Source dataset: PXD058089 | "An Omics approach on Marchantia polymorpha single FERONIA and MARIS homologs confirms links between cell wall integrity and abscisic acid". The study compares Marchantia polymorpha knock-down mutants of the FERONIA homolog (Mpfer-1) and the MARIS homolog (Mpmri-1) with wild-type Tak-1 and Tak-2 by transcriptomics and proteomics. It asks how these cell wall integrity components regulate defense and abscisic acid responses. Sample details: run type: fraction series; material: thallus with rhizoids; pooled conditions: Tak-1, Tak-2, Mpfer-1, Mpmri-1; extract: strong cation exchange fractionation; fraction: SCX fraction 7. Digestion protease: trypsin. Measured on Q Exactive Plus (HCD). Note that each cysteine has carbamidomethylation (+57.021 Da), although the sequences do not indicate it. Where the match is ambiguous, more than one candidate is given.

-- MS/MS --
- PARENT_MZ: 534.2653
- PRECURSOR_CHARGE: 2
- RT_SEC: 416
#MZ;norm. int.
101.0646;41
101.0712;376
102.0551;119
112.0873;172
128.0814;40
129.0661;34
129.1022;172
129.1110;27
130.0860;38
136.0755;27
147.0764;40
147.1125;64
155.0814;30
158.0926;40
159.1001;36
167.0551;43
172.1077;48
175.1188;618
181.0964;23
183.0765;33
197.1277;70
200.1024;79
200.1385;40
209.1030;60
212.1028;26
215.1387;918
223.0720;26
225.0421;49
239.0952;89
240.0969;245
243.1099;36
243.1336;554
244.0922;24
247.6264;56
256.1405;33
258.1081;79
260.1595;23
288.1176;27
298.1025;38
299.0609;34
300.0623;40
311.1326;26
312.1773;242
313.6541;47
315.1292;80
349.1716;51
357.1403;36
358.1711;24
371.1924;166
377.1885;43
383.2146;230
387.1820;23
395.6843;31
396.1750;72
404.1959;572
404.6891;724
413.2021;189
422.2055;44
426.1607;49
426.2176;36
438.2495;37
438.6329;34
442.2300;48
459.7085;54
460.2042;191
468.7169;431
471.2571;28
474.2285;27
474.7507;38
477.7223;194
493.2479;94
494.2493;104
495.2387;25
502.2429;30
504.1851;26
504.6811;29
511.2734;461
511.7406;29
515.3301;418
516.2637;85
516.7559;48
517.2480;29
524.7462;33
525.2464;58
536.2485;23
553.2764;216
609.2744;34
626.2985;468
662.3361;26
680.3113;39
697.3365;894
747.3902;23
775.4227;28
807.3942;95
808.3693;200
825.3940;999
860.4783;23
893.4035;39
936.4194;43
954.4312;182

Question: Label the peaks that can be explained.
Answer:
  175.1188 y1
  312.1773 y2
  383.2146 y3
  511.2734 y4
  256.1405 y4²⁺
  626.2985 y5
  313.6541 y5²⁺
  697.3365 y6
  349.1716 y6²⁺
  825.3940 y7
  413.2021 y7²⁺
  954.4312 y8
  477.7223 y8²⁺
  243.1336 b2
  371.1924 b3
  442.2300 b4
  893.4035 b8
  158.0926 y1-NH3
  494.2493 y4-NH3
  247.6264 y4-NH3²⁺
  609.2744 y5-NH3
  680.3113 y6-NH3
  808.3693 y7-NH3
  404.1959 y7-H2O²⁺
  404.6891 y7-NH3²⁺
  936.4194 y8-H2O
  468.7169 y8-H2O²⁺
  215.1387 a2
  172.1077 int. QA-CO
  200.1024 int. QA
  209.1030 int. AH
  240.0969 int. EQ-H2O
  244.0922 int. DQ
  258.1081 int. EQ
  315.1292 int. QAD
  101.0712 Imm-Q
  102.0551 Imm-E
  112.0873 Imm-R-NH3

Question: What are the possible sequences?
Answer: {"LEQADQAHR": 0.99}

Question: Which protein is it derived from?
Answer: PROP1-like PPR domain-containing protein (AXG93_136s1210, A0A176W7J2), residues 272 to 280.

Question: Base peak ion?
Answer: The m/z 825.3940 peak is y7, meaning the last 7 residues (QADQAHR), charge 1+.

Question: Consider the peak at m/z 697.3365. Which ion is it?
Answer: Peak at m/z 697.3365, assigned y6: the last 6 residues (ADQAHR), charge 1+.